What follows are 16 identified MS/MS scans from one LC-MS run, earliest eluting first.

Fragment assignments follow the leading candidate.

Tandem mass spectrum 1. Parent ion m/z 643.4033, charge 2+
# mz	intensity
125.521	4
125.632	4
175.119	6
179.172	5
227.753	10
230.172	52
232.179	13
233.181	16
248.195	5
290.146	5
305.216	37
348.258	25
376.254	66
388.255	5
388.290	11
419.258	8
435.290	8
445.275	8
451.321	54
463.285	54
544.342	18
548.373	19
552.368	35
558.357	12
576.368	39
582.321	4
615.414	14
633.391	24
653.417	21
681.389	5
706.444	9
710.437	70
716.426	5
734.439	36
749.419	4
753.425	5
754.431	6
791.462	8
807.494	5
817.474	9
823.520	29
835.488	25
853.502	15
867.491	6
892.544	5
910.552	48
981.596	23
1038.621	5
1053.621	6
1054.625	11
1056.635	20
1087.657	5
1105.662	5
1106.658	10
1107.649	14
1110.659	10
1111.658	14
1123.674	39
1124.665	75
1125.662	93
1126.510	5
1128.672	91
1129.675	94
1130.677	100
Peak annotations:
305.22	whole tag
348.26	a1+
376.25	b1+
435.29	a2+
445.28	b2-H2O+
451.32	y1+
463.29	b2+
548.37	a3+
552.37	y2+
558.36	b3-H2O+
576.37	b3+
633.39	b4+
653.42	y3+
706.44	a5+
710.44	y4+
716.43	b5-H2O+
734.44	b5+
807.49	a6+
817.47	b6-H2O+
823.52	y5+
835.49	b6+
892.54	y6-H2O+
910.55	y6+
Sequences that fit:
1. [TMTpro]-ASLGTTK[TMTpro] (0.99)

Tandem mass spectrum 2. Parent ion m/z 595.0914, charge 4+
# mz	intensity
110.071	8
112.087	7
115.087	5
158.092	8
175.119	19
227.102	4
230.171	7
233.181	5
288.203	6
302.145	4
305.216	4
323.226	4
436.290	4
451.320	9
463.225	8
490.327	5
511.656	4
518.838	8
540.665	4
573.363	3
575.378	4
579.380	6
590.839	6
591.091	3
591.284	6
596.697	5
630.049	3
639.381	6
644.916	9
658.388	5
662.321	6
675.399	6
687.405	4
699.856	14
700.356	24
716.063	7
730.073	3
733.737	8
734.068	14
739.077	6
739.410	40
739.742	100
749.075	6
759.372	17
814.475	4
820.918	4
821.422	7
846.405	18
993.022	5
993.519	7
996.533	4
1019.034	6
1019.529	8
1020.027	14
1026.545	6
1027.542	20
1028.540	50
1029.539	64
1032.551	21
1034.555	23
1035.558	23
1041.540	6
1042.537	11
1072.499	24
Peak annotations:
112.09	imm(R-NH3)
158.09	y1-NH3+
175.12	y1+
302.15	y3-NH3+
305.22	whole tag
463.23	y5+
490.33	b3++
518.84	b4++
575.38	b5++
590.84	precursor-NH3++++
591.09	precursor-NH3++++ M+1
591.28	y6+
644.92	b6-NH3++
662.32	y7+
699.86	y14++
700.36	y14++ M+1
759.37	y8+
820.92	y16++
821.42	y16++ M+1
846.41	y9+
1072.50	y11+
Sequences that fit:
1. [TMTpro]-K[TMTpro]LEGIRPESPAQGSGSR (0.99)

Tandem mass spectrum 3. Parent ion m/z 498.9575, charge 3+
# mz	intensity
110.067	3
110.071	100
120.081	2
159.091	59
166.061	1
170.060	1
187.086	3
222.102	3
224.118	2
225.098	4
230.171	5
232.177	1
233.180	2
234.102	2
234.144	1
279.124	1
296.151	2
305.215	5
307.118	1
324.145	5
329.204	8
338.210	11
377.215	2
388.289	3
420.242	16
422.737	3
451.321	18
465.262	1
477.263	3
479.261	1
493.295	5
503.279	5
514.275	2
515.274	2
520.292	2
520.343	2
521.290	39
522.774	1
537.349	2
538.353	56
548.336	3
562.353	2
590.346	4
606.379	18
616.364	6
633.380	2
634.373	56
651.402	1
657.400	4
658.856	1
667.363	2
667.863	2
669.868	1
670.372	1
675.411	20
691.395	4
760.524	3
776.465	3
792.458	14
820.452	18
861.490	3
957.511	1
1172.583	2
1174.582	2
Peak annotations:
110.07	imm(H)
159.09	imm(W)
225.10	internal-HS
296.15	internal-WH-CO
305.22	whole tag
324.15	internal-WH
329.20	y3-H2O++
338.21	y3++
420.24	b1+
422.74	y4-NH3++
451.32	y1+
479.26	b5++
493.30	a2+
503.28	b2-H2O+
520.34	y2-H2O+
521.29	b2+
522.77	b6++
538.35	y2+
606.38	a3+
616.36	b3-H2O+
634.37	b3+
657.40	y3-H2O+
675.41	y3+
792.46	a4+
820.45	b4+
861.49	y4+
957.51	b5+
Sequences that fit:
1. [TMTpro]-DTLWHSK[TMTpro] (0.99)

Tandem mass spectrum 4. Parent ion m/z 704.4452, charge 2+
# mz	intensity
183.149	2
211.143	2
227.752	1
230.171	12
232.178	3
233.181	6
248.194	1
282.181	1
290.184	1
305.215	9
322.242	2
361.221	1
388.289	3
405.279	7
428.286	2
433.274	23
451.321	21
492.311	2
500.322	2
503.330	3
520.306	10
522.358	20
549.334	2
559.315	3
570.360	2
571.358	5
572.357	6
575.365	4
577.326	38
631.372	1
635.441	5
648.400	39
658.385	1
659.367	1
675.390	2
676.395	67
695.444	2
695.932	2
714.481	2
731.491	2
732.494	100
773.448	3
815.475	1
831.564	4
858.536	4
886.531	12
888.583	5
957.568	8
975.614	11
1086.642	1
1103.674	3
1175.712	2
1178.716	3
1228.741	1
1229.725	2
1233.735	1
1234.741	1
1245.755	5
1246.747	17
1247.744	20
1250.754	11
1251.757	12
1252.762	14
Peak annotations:
183.15	internal-PL-CO
211.14	internal-PL
282.18	internal-PLA
305.22	whole tag
405.28	a1+
433.27	b1+
451.32	y1+
492.31	a2+
520.31	b2+
522.36	y2+
549.33	a3+
559.32	b3-H2O+
577.33	b3+
635.44	y3+
648.40	a4+
658.39	b4-H2O+
659.37	b4-NH3+
676.40	b4+
695.44	precursor-H2O++
695.93	precursor-NH3++
714.48	y4-H2O+
732.49	y4+
773.45	b5+
831.56	y5+
858.54	a6+
886.53	b6+
888.58	y6+
957.57	b7+
975.61	y7+
Sequences that fit:
1. [TMTpro]-QSGVPLAK[TMTpro] (0.99)

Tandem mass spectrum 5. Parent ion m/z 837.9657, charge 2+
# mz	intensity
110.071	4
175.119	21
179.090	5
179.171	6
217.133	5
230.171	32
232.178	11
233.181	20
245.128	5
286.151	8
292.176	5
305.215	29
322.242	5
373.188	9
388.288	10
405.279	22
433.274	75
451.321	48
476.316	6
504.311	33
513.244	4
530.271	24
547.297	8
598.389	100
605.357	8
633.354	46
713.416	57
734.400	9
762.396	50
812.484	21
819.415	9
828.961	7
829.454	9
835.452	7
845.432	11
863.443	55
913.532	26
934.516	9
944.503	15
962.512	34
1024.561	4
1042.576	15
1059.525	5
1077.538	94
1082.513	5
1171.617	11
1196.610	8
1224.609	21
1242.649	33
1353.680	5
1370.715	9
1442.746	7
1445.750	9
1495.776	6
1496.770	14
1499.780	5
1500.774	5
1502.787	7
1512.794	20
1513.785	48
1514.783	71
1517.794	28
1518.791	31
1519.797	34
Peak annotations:
305.22	whole tag
405.28	a1+
433.27	b1+
451.32	y1+
476.32	a2+
504.31	b2+
598.39	y2+
605.36	a3+
633.35	b3+
713.42	y3+
734.40	a4+
762.40	b4+
812.48	y4+
828.96	precursor-H2O++
829.45	precursor-NH3++
835.45	a5+
845.43	b5-H2O+
863.44	b5+
913.53	y5+
934.52	a6+
944.50	b6-H2O+
962.51	b6+
1024.56	y6-H2O+
1042.58	y6+
1059.53	b7-H2O+
1077.54	b7+
1171.62	y7+
1196.61	a8+
1224.61	b8+
1242.65	y8+
Sequences that fit:
1. [TMTpro]-QAEETVDFK[TMTpro] (0.99)

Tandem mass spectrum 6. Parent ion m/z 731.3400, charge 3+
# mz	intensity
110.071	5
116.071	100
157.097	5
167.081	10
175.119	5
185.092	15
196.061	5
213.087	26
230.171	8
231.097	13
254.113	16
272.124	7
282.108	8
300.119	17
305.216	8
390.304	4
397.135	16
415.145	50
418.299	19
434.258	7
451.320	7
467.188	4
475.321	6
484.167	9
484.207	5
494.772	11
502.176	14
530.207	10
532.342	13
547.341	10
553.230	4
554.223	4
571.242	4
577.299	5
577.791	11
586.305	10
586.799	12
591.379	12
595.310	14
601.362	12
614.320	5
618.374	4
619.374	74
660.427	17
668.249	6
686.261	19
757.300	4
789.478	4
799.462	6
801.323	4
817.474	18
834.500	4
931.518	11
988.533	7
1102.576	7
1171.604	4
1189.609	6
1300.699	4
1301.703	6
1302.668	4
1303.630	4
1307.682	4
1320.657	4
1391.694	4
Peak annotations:
116.07	y1+
157.10	internal-SP-CO
167.08	internal-SP-H2O
185.09	internal-SP
213.09	y2-H2O+
231.10	y2+
254.11	internal-PSS-H2O
272.12	internal-PSS
300.12	y3-H2O+
305.22	whole tag
390.30	a1+
415.15	y4-H2O+
418.30	b1+
475.32	b2+
484.21	internal-PSSPD
530.21	y5+
532.34	b3+
591.38	a4+
601.36	b4-H2O+
619.37	b4+
686.26	y7-H2O+
789.48	a6+
799.46	b6-H2O+
801.32	y8+
817.47	b6+
931.52	b7+
988.53	b8+
1102.58	b9+
1171.60	b10-H2O+
1189.61	b10+
1303.63	b11-NH3+
1320.66	b11+
1391.69	b12+
Sequences that fit:
1. [TMTpro]-LGGSPTNGNSMAPSSPDSDP (0.99)

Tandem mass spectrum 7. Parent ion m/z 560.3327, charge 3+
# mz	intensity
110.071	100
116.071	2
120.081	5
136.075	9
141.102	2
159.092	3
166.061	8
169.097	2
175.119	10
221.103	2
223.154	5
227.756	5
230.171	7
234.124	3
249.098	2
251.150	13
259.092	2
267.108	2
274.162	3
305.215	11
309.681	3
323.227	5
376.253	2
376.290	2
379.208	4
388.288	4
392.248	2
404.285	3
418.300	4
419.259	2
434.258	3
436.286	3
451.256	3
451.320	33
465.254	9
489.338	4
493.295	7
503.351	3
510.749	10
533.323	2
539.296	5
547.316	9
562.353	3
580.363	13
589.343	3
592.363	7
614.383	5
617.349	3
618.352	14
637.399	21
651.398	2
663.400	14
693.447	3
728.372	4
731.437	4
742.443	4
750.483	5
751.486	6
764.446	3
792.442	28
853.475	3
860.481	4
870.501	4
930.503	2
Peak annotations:
110.07	imm(H)
159.09	imm(W)
223.15	internal-HL-CO
249.10	internal-EH-H2O
251.15	internal-HL
267.11	internal-EH
305.22	whole tag
392.25	b1+
451.32	y1+
465.25	b6++
493.30	b2+
592.36	b3+
637.40	y2+
663.40	b4+
750.48	y3+
764.45	a5+
792.44	b5+
Sequences that fit:
1. [TMTpro]-STVAEHLWK[TMTpro] (0.99)

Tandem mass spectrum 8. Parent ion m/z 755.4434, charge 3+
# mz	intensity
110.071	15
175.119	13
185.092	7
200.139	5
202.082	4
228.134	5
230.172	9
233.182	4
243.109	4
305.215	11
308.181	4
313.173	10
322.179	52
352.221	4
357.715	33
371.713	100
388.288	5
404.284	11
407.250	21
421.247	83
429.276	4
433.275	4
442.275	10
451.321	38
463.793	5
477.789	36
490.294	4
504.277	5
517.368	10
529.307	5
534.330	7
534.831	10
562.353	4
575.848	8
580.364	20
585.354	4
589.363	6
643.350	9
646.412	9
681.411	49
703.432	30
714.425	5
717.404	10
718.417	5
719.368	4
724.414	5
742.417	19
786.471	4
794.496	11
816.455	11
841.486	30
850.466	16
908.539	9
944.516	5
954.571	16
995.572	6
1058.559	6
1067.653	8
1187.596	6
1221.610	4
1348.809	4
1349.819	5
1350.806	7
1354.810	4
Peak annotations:
110.07	imm(H)
200.14	internal-NI-CO
202.08	internal-SN
228.13	internal-NI
305.22	whole tag
313.17	b3-H2O++
322.18	b3++
371.71	b4++
421.25	b5++
442.28	b1+
451.32	y1+
477.79	b6++
529.31	b2+
534.33	b7++
562.35	y2-H2O+
575.85	b8-H2O++
580.36	y2+
643.35	b3+
681.41	y3+
714.43	a4+
724.41	b4-H2O+
742.42	b4+
794.50	y4+
841.49	b5+
908.54	y5+
954.57	b6+
995.57	y6+
1067.65	b7+
Sequences that fit:
1. [TMTpro]-HSNVVILTTSNITEK[TMTpro] (0.99)

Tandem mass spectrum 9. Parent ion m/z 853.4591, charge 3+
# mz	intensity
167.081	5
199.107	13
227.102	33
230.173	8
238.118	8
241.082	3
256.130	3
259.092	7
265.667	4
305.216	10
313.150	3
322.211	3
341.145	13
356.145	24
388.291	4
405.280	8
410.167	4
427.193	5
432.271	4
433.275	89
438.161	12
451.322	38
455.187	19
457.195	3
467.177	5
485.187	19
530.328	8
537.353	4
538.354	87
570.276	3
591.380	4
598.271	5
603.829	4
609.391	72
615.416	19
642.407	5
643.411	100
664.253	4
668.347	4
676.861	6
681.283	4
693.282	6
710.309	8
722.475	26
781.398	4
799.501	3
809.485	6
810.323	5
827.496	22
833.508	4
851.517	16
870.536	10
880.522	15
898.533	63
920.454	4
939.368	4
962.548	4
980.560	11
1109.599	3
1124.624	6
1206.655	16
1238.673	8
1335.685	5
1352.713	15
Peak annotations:
199.11	internal-PE-CO
227.10	internal-PE
238.12	internal-PSA-H2O
241.08	internal-EE-H2O
256.13	internal-PSA
259.09	internal-EE
305.22	whole tag
341.15	internal-PEN
356.15	internal-PEE
405.28	a1+
433.28	b1+
451.32	y1+
455.19	internal-PENN
485.19	internal-PEEE
530.33	b2+
538.35	y2+
591.38	y3-H2O+
598.27	internal-PEEEL
603.83	y8++
609.39	y3+
615.42	a3+
643.41	b3+
681.28	internal-PENNPE
722.48	y4+
799.50	a5+
809.49	b5-H2O+
827.50	b5+
833.51	y5-H2O+
851.52	y5+
870.54	a6+
880.52	b6-H2O+
898.53	b6+
962.55	y6-H2O+
980.56	y6+
1109.60	y7+
1124.62	b8+
1206.66	y8+
1238.67	b9+
1335.69	b10-NH3+
1352.71	b10+
Sequences that fit:
1. [TMTpro]-QPLPSAPENNPEEELASK[TMTpro] (0.99)

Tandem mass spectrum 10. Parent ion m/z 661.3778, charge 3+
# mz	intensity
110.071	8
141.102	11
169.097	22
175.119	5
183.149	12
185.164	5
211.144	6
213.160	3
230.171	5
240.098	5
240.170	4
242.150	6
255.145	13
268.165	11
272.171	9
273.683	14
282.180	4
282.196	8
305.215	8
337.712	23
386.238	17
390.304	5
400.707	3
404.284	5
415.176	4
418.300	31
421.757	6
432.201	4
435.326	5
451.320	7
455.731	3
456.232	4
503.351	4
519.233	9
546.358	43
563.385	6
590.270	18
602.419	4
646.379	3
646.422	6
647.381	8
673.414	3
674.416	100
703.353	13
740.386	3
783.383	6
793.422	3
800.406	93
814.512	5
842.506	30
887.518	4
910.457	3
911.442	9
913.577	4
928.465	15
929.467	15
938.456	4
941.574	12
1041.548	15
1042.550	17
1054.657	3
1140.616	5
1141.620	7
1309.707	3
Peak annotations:
141.10	internal-PA-CO
169.10	internal-PA
175.12	y1+
183.15	internal-PL-CO
185.16	internal-VL-CO
211.14	internal-PL
213.16	internal-VL
242.15	internal-LQ
255.15	y2-NH3+
268.17	internal-PAV
272.17	y2+
282.18	internal-PLA
305.22	whole tag
390.30	a1+
400.71	y7++
415.18	y3-NH3+
418.30	b1+
432.20	y3+
455.73	y8-H2O++
519.23	y4+
546.36	b2+
590.27	y5+
646.42	a3+
674.42	b3+
703.35	y6+
783.38	y7-NH3+
800.41	y7+
814.51	a5+
842.51	b5+
910.46	y8-H2O+
911.44	y8-NH3+
913.58	a6+
928.47	y8+
929.47	y8+ M+1
941.57	b6+
1041.55	y9+
1042.55	y9+ M+1
1054.66	b7+
1140.62	y10+
Sequences that fit:
1. [TMTpro]-LQQPAVLQPLASC[Carbamidomethyl]PR (0.99)

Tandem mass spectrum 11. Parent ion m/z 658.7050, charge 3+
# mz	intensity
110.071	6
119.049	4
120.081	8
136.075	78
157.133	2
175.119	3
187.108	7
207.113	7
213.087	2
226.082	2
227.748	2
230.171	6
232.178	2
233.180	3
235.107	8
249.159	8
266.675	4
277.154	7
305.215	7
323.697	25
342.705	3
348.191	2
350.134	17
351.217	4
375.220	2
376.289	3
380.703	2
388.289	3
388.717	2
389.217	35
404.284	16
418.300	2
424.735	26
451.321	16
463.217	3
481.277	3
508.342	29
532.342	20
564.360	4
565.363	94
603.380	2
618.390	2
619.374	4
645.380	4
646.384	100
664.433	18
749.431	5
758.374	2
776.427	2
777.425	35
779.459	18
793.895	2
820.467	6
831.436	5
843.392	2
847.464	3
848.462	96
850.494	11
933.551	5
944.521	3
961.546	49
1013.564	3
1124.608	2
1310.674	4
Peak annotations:
136.08	imm(Y)
207.11	internal-YA-CO
235.11	internal-YA
249.16	internal-LY-CO
277.15	internal-LY
305.22	whole tag
348.19	internal-ALY
350.13	internal-YAD
376.29	a1+
404.28	b1+
451.32	y1+
463.22	internal-LYAD
508.34	y2+
532.34	b2+
565.36	y3+
618.39	a3+
646.38	b3+
664.43	y4+
749.43	a4+
777.43	b4+
779.46	y5+
820.47	a5+
831.44	b5-NH3+
848.46	b5+
850.49	y6+
933.55	a6+
944.52	b6-NH3+
961.55	b6+
1013.56	y7+
1124.61	b7+
1310.67	b9+
Sequences that fit:
1. [TMTpro]-VQNMALYADVGGK[TMTpro] (0.99)

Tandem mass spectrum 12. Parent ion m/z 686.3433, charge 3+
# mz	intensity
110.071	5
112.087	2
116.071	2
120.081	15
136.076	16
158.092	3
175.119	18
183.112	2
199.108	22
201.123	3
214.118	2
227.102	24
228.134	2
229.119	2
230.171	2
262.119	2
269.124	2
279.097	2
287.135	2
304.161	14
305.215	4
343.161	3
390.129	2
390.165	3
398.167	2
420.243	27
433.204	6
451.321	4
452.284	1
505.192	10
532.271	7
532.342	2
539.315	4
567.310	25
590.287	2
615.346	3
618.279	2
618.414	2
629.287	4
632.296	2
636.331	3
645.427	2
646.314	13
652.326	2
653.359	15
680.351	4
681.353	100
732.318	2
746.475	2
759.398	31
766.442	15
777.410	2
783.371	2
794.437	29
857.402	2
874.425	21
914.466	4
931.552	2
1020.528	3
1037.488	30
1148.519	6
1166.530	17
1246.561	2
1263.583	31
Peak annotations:
112.09	imm(R-NH3)
120.08	imm(F)
136.08	imm(Y)
158.09	y1-NH3+
175.12	y1+
199.11	internal-PE-CO
201.12	internal-DL-CO
214.12	internal-NV
227.10	internal-PE
228.13	internal-NL
229.12	internal-DL
262.12	internal-FN
279.10	internal-YD
287.14	y2-NH3+
304.16	y2+
305.22	whole tag
343.16	internal-DLN
390.17	internal-PEY
420.24	b1+
433.20	y3+
505.19	internal-PEYD
532.27	y4+
539.32	a2+
567.31	b2+
618.28	internal-PEYDL
629.29	y5-NH3+
632.30	y10++
646.31	y5+
653.36	a3+
681.35	b3+
732.32	internal-PEYDLN
759.40	y6+
766.44	a4+
777.41	b4-NH3+
794.44	b4+
857.40	y7-NH3+
874.43	y7+
1020.53	b6+
1037.49	y8+
1148.52	y9-H2O+
1166.53	y9+
1246.56	y10-NH3+
1263.58	y10+
Sequences that fit:
1. [TMTpro]-DFNLPEYDLNVEER (0.99)

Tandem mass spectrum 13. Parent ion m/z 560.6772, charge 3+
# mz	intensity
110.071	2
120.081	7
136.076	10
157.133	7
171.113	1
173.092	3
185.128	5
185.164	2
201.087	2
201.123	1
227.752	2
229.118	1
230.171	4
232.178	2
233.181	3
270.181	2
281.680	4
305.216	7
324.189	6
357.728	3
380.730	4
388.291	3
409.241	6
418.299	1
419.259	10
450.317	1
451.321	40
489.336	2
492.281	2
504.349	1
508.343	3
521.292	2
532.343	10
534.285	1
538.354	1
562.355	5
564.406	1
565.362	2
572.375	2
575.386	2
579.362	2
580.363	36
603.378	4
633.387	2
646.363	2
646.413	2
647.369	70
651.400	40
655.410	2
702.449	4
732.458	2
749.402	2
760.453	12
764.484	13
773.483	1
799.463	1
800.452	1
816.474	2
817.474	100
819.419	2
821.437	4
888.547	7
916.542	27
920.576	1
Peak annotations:
157.13	internal-LA-CO
171.11	internal-IG
173.09	internal-AE-CO
185.13	internal-LA
201.09	internal-AE
201.12	internal-LD-CO
229.12	internal-LD
270.18	internal-IGV
281.68	y2-H2O++
305.22	whole tag
419.26	b1+
451.32	y1+
504.35	a2+
532.34	b2+
562.36	y2-H2O+
580.36	y2+
633.39	y3-H2O+
647.37	b3+
651.40	y3+
732.46	a4+
760.45	b4+
764.48	y4+
799.46	b5-H2O+
800.45	b5-NH3+
817.47	b5+
888.55	a6+
916.54	b6+
920.58	y6+
Sequences that fit:
1. [TMTpro]-NLDIGVLAEK[TMTpro] (0.99)

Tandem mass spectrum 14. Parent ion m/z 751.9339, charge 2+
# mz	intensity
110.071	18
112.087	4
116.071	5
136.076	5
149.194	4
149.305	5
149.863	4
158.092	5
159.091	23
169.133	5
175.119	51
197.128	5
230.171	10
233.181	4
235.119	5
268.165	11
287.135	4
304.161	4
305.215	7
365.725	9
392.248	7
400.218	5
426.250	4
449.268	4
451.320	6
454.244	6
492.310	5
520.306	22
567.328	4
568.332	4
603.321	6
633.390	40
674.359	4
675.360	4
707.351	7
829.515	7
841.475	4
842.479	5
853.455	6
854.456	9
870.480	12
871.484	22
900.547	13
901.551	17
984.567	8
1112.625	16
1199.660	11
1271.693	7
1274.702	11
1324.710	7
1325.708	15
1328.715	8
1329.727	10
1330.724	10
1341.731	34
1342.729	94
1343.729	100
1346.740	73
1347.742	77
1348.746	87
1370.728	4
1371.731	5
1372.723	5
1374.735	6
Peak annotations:
112.09	imm(R-NH3)
158.09	y1-NH3+
159.09	imm(W)
175.12	y1+
268.17	internal-PVA
287.14	y2-NH3+
304.16	y2+
305.22	whole tag
392.25	b1+
400.22	y3-NH3+
449.27	b2+
454.24	internal-PVAW
492.31	a3+
520.31	b3+
567.33	internal-PVAWL
603.32	y4+
633.39	b4+
674.36	y5+
829.52	b6+
853.46	y7-NH3+
870.48	y7+
900.55	b7+
Sequences that fit:
1. [TMTpro]-SGALPVAWLER (0.99)

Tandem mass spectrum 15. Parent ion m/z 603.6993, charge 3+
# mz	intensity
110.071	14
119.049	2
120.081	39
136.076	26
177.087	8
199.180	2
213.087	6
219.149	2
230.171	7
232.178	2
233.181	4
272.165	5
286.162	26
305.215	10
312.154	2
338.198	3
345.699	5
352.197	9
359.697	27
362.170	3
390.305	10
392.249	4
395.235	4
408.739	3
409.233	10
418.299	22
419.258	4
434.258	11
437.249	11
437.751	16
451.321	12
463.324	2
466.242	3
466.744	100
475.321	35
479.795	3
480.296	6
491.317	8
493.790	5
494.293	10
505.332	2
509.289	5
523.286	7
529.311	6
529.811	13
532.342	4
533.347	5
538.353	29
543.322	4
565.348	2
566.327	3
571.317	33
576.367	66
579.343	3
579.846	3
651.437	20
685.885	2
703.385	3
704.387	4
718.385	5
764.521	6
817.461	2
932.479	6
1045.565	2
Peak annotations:
305.22	whole tag
434.26	b1+
451.32	y1+
466.74	b5++
523.29	b6++
538.35	y2+
571.32	b7-NH3++
579.85	b7++
651.44	y3+
704.39	b3+
764.52	y4+
932.48	b5+
1045.57	b6+
Sequences that fit:
1. [TMTpro]-ENRMPILISK[TMTpro] (0.95)

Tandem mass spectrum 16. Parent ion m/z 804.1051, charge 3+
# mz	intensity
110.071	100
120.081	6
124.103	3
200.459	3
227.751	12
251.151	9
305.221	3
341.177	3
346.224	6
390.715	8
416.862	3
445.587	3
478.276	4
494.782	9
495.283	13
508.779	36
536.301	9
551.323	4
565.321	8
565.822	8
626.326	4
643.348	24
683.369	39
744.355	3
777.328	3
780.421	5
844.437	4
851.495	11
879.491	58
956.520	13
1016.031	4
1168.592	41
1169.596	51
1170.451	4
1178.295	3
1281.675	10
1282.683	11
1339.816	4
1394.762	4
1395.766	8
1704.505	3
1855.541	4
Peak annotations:
110.07	imm(H)
120.08	imm(F)
251.15	internal-HL
508.78	b7++
536.30	b3+
565.32	b8++
565.82	b8++ M+1
626.33	y7-NH3+
643.35	y7+
683.37	b4+
780.42	b5+
851.50	a6+
879.49	b6+
956.52	y10+
1168.59	y12+
1169.60	y12+ M+1
1281.68	y13+
1282.68	y13+ M+1
1394.76	y14+
Sequences that fit:
1. [TMTpro]-SSGFPVHLLPDIAEPGSVAGR (0.90)

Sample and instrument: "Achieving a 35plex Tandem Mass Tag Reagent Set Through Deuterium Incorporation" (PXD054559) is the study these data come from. The sample was obtained from Homo sapiens. The study extends TMTpro isobaric tagging to a 35-plex set by adding deuterium-containing reporter variants, normalising non-deuterated and deuterated channels as separate sub-plexes joined by a bridge channel. The approach was applied to compare protein expression between human cell lines and to a cysteine chemoproteomics experiment for compounds binding Pin1 cysteine-113. Conditions of this sample: material: cells. Digestion: trypsin. The fragments were produced by HCD.